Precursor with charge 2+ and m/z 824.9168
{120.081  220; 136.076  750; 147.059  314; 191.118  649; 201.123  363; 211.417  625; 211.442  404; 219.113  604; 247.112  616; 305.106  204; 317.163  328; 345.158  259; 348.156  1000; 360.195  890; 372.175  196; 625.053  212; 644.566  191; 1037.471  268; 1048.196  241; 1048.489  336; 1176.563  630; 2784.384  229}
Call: VM[Oxidation]IIPTDEEVM[Oxidation]IAR
Match confidence: 0.60
Other candidates: something unlisted [0.40]
Observed mass: 1647.819 Da
Fragment matches: 219.11 = a2, 247.11 = b2, 360.20 = b3, 1176.56 = y10

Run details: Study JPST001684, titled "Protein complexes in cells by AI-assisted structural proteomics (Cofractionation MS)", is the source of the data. The sample was prepared from Bacillus subtilis subsp. subtilis str. 168. Experimental condition: strain: 168. Proteins were subjected to digestion with trypsin. Spectra from Q Exactive.